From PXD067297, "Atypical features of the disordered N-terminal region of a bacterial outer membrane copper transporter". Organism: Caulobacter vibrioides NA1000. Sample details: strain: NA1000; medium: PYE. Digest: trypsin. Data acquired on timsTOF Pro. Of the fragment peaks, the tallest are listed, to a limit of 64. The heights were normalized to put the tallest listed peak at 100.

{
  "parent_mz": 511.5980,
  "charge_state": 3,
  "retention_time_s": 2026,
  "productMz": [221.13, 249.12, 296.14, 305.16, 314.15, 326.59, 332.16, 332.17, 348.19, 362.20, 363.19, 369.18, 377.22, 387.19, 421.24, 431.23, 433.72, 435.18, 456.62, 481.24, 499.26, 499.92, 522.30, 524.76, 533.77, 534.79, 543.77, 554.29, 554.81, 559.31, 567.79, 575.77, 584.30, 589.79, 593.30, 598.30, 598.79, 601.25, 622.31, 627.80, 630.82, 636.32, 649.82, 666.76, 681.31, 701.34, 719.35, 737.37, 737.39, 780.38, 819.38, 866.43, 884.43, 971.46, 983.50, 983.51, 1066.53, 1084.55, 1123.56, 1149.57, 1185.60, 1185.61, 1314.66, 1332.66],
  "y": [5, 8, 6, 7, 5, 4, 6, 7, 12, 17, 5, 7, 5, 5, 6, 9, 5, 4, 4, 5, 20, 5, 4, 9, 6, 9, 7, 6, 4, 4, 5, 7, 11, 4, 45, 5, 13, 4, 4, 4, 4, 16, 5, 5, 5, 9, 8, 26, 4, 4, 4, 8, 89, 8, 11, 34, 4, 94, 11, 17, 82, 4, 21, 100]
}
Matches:
- SLFTTVFTHHGTGK [high]
Error: -4.0 ppm
Explained intensity: 58%
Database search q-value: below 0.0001
Protein's organism: Caulobacter vibrioides
Precursor neutral mass: 1531.772 Da
Cleavage: one end was not made by the enzyme
Residues whose order the peaks leave open: S1-L2, G11-K14
Peak assignments: y4 (362.20), y5 (499.26), y6 (636.32), y7 (737.37), y8 (884.43), y9 (983.50), y10 (1084.55), y11 (1185.61), y11++ (593.30), y12 (1332.66), b3 (348.19), y7-H2O (719.35), y8-H2O (866.43), y8-H2O++ (433.72), y10-H2O (1066.53), y10-H2O++ (533.77), y11-H2O++ (584.30), y12-H2O (1314.66), b4-H2O (431.23), HGT internal (296.14)